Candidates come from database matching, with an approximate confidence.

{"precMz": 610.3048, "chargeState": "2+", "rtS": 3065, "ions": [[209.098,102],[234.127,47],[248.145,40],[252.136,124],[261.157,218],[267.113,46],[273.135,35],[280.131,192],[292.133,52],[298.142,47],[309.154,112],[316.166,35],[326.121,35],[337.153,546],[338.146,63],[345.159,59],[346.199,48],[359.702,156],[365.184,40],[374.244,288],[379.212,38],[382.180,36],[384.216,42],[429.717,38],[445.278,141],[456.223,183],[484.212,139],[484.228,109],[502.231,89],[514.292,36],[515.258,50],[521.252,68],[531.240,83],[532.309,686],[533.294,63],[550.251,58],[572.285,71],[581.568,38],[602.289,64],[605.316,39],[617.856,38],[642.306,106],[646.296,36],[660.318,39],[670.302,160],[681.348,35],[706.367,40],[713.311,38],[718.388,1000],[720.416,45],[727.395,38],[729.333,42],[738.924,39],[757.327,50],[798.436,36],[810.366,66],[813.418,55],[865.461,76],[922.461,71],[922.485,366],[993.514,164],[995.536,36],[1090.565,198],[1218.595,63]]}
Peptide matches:
* EPAGFWSALGGK, near certain
Mods: none; Molecular formula: C57H82N14O16; Calculated mass: 1218.6033 Da; Matched intensity: 64%; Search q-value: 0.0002; Order not fixed by the main ion series: G10-K12
Interpreted peaks: y3 (261.157), b3-H2O (280.131), b3 (298.142), b4-H2O (337.153), internal-WSA (345.159), y7++ (359.702), y4 (374.244), y5 (445.278), b5-H2O (484.212), b5 (502.231), y6-H2O (514.292), y6 (532.309), b6-H2O (670.302), y7 (718.388), b7-H2O (757.327), y8 (865.461), y9 (922.485), y10 (993.514), y11 (1090.565)

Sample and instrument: The peptides come from proteins digested with trypsin. Recorded on timsTOF Pro.